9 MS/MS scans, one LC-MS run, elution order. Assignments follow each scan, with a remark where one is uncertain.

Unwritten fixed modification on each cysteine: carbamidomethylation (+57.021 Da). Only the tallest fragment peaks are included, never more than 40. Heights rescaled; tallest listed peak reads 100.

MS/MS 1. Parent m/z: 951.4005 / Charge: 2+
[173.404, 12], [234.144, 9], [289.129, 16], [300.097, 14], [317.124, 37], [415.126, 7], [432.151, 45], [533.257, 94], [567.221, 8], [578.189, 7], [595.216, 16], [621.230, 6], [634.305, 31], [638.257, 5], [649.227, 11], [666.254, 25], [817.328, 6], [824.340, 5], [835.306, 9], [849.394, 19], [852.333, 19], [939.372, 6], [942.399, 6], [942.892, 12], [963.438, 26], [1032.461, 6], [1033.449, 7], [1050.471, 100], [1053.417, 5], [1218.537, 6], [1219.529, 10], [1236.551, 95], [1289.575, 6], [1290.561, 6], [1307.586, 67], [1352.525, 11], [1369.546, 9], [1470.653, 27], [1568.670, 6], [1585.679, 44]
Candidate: NW(+15.99)DYAWSNSQTPSDSK, probability 75%
Assigned peaks: y2 (234.144), a2 (289.129), b2-NH3 (300.097), b2 (317.124), b3-NH3 (415.126), b3 (432.151), y5 (533.257), a4 (567.221), b4-NH3 (578.189), b4 (595.216), y6 (634.305), a5 (638.257), b5-NH3 (649.227), b5 (666.254), a6 (824.340), b6-NH3 (835.306), y8 (849.394), b6 (852.333), b7 (939.372), precursor-H2O++ (942.399), precursor-NH3++ (942.892), y9 (963.438), y10-H2O (1032.461), y10-NH3 (1033.449), y10 (1050.471), b8 (1053.417), y11-H2O (1218.537), y11-NH3 (1219.529), y11 (1236.551), y12-H2O (1289.575), y12-NH3 (1290.561), y12 (1307.586), b11-NH3 (1352.525), b11 (1369.546), y13 (1470.653), y14 (1585.679)

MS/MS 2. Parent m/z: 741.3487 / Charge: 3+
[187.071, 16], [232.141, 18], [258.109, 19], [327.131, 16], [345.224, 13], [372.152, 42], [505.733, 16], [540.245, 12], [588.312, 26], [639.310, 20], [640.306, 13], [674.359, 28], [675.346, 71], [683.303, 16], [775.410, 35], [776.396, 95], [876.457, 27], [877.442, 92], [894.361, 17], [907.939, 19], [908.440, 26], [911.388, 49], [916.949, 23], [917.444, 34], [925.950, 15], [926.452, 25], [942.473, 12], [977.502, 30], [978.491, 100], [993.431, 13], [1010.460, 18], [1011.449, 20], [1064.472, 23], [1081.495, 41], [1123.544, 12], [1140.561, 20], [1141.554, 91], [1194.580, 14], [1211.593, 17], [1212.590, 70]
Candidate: ADANPDVNNVAYTTTSNQ(+0.98)LGR, probability 60%; else ADANPDVNNVAYTTTSN(+0.98)QLGR, probability 35%
Organism: Ferrimicrobium acidiphilum
Assigned peaks (best match): b2 (187.071), y2 (232.141), b3 (258.109), internal NPD (327.131), y3 (345.224), b4 (372.152), internal PDVNN (540.245), y5 (588.312), internal PDVNNV (639.310), y6 (675.346), b7 (683.303), y7 (776.396), y8 (877.442), b9-NH3 (894.361), b9 (911.388), y17-H2O++ (916.949), y17-NH3++ (917.444), y17++ (925.950), y17++ isotope (926.452), y9 (978.491), b10-NH3 (993.431), b10 (1010.460), b11-NH3 (1064.472), b11 (1081.495), y10-H2O (1123.544), y10 (1141.554), y11-H2O (1194.580), y11 (1212.590)

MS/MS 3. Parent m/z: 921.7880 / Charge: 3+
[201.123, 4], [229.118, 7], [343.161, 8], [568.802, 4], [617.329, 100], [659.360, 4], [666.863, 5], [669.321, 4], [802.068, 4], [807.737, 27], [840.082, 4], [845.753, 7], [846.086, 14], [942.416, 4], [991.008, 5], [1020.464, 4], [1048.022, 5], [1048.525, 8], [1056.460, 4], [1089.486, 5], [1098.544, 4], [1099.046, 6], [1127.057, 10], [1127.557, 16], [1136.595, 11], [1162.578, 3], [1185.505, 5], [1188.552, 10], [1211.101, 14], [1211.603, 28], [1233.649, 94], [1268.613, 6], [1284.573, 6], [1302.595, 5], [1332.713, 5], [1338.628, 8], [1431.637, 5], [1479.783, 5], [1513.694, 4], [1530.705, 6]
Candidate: VENPAGTNGQ(+0.98)SEVFVPPSGHVAGVWAR, probability 50%; else VENPAGTN(+0.98)GQSEVFVPPSGHVAGVWAR, probability 35%
Organism: Ferrimicrobium acidiphilum
Assigned peaks (best match): a2 (201.123), b2 (229.118), b3 (343.161), y11++ (568.802), y12++ (617.329), y6 (659.360), y13++ (666.863), b7 (669.321), y24+++ (807.737), y25+++ (845.753), y25+++ isotope (846.086), y19++ (991.008), y20++ (1048.022), y20++ isotope (1048.525), b11 (1056.460), y21++ (1098.544), y21++ isotope (1099.046), y22++ (1127.057), y22++ isotope (1127.557), y11 (1136.595), y23++ (1162.578), b12 (1185.505), y24++ (1211.101), y24++ isotope (1211.603), y12 (1233.649), b13 (1284.573), y13 (1332.713), b14 (1431.637), y14 (1479.783), b15-NH3 (1513.694), b15 (1530.705)

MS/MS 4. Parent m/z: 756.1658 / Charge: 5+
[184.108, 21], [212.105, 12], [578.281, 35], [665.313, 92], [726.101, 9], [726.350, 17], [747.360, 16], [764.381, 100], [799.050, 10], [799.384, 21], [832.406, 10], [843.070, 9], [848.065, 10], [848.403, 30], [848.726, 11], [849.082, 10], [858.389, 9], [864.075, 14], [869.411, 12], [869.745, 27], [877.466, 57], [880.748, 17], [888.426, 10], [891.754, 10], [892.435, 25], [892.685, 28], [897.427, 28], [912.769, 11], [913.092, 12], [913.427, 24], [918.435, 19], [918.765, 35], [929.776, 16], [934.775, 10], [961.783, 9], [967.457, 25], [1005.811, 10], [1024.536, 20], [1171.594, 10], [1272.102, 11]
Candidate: NPPAGSYHLGTIAM(+15.99)ANTGKPHSN(+0.98)GSQFFIVSGTSGEK, probability 40%; else NPPAGSYHLGTIAM(+15.99)ANTGKPHSNGSQ(+0.98)FFIVSGTSGEK, probability 10%; else NPPAGSYHLGTIAM(+15.99)AN(+0.98)TGKPHSNGSQFFIVSGTSGEK, probability 5%
Assigned peaks (best match): a2 (184.108), b2 (212.105), y6 (578.281), y7 (665.313), y8-NH3 (747.360), y8 (764.381), b17-NH3++ (848.403), b26+++ (869.411), b26+++ isotope (869.745), y9 (877.466), b27+++ (918.435), b27+++ isotope (918.765), b28+++ (967.457), y10 (1024.536), y11 (1171.594)

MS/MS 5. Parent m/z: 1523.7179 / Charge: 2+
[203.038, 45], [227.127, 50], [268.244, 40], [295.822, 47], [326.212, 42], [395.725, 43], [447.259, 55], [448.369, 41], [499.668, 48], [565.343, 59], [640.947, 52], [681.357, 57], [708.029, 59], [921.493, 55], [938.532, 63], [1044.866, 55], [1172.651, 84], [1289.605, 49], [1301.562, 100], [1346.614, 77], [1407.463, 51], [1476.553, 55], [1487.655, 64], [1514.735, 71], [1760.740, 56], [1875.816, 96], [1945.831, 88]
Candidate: GLALNLNLQ(+0.98)YAN(+0.98)GNTSVTQEM(+15.99)DAYASAAK, probability 30%; else GLALNLN(+0.98)LQYAN(+0.98)GNTSVTQEM(+15.99)DAYASAAK, probability 15%; else GLALNLNLQ(+0.98)YANGN(+0.98)TSVTQEM(+15.99)DAYASAAK, probability 15%; else GLALN(+0.98)LNLQYAN(+0.98)GNTSVTQEM(+15.99)DAYASAAK, probability 10%
Assigned peaks (best match): y5 (447.259), b6-NH3 (565.343), y7 (681.357), b9-NH3 (921.493), b9 (938.532), b11 (1172.651), y24++ (1289.605), y12 (1301.562), y25++ (1346.614), y14 (1487.655), precursor-H2O++ (1514.735), y19 (1945.831)

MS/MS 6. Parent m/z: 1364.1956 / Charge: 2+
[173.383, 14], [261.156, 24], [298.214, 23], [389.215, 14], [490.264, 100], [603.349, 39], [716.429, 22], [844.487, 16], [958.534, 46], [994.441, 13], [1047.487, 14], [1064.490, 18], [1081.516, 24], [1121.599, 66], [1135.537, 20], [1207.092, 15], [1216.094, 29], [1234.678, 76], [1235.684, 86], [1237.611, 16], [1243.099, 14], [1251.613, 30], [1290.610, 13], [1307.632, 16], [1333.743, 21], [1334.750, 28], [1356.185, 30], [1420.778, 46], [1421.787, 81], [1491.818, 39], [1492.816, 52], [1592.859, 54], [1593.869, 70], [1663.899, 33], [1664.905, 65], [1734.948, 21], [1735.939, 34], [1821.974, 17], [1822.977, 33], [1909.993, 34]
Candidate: LIAYN(+0.98)DQSSAATASVLYNQLITQNK, probability 40%; else LIAYNDQ(+0.98)SSAATASVLYNQLITQNK, probability 40%
Organism: Ferrimicrobium acidiphilum
Assigned peaks (best match): y2 (261.156), b3 (298.214), y3 (389.215), y4 (490.264), y5 (603.349), y6 (716.429), y7 (844.487), y8 (958.534), b10 (1064.490), y9 (1121.599), b11 (1135.537), y22-NH3++ (1207.092), y10 (1234.678), y10 isotope (1235.684), b13-NH3 (1290.610), b13 (1307.632), y11 (1333.743), y11 isotope (1334.750), y12 (1420.778), y13 (1491.818), y13 isotope (1492.816), y14 (1592.859), y14 isotope (1593.869), y15 (1663.899), y15 isotope (1664.905), y16 (1734.948), y16 isotope (1735.939), y17 (1821.974), y17 isotope (1822.977)

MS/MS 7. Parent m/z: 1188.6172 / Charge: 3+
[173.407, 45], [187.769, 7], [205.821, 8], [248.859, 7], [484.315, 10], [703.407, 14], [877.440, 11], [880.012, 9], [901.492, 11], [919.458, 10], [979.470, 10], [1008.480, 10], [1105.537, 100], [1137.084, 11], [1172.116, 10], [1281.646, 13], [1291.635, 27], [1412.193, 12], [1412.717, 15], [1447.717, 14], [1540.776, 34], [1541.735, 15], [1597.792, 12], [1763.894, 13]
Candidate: AVSLLNAAAGN(+0.98)GIAHTMVAPALN(+0.98)LSVPMWGLSGTEK, probability 20%; else AVSLLNAAAGNGIAHTMVAPALN(+0.98)LSVPMWGLSGTEK isolated at M+1, probability 10%; else AVSLLN(+0.98)AAAGN(+0.98)GIAHTMVAPALNLSVPMWGLSGTEK, probability 10%; else AVSLLN(+0.98)AAAGNGIAHTMVAPALN(+0.98)LSVPMWGLSGTEK, probability 10%
Assigned peaks (best match): b5 (484.315), y8 (877.440), y9 (1008.480), y10 (1105.537), b24++ (1137.084), b25-NH3++ (1172.116), y12 (1291.635), y28++ (1412.717), y31++ (1540.776), b19 (1763.894)

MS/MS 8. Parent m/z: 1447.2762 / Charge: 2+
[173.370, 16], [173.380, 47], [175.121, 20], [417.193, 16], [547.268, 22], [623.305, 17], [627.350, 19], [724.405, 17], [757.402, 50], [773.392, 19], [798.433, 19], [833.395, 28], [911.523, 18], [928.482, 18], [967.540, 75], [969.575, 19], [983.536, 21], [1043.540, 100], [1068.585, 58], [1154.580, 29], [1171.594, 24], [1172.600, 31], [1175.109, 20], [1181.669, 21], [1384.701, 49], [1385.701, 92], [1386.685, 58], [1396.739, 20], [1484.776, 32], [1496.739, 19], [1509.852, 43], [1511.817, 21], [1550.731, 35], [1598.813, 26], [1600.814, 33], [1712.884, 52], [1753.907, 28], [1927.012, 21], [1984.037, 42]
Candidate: LGQSQLLGLGTILDVGGVQ(+0.98)PLTNALN(+0.98)DGK, probability 55%; else LGQSQLLGLGTILDVGGVQ(+0.98)PLTN(+0.98)ALNDGK, probability 5%
Assigned peaks (best match): y5 (547.268), b6 (627.350), y8 (833.395), y9-H2O (928.482), b10 (967.540), y10 (1043.540), b11 (1068.585), y11-H2O (1154.580), y11 (1172.600), b12 (1181.669), y14 (1385.701), y15 (1484.776), y17 (1712.884), y19 (1927.012), y20 (1984.037)

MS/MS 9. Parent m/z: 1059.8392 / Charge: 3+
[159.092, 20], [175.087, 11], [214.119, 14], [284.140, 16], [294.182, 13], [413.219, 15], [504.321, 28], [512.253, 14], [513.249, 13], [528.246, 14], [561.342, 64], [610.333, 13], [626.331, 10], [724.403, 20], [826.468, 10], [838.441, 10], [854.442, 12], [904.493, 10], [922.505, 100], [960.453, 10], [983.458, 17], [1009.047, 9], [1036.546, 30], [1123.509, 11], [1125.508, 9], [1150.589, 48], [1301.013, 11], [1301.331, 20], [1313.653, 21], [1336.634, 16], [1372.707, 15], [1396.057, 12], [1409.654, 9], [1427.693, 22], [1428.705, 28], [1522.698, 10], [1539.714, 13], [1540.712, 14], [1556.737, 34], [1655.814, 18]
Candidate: VNPW(+15.99)IDLGFDYWVENYNNPTYGPLFK, probability 60%; else VNP(+15.99)WIDLGFDYWVENYNNPTYGPLFK, probability 10%
Assigned peaks (best match): W immonium (159.092), b2 (214.119), y2 (294.182), internal PW(+15.99)I (413.219), y4 (504.321), b4 (513.249), internal PW(+15.99)ID (528.246), y5 (561.342), b5 (626.331), y6 (724.403), b7 (854.442), y8-H2O (904.493), y8 (922.505), y9 (1036.546), y18-NH3++ (1125.508), y10 (1150.589), y11 (1313.653), b11 (1336.634), y12 (1427.693), y12 isotope (1428.705), b12 (1522.698), y25++ (1539.714), y13 (1556.737), y14 (1655.814)

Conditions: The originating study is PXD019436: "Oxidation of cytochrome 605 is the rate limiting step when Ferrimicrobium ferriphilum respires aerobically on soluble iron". Origin (species): Ferrimicrobium acidiphilum DSM 19497. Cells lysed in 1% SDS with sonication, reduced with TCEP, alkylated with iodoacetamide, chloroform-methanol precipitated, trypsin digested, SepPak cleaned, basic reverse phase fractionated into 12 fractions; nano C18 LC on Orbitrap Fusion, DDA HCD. Experimental condition: strain: DSM 19497; material: cells. The enzyme used for digestion was trypsin. The mass spectrometer used was Orbitrap Fusion, with HCD as the fragmentation method.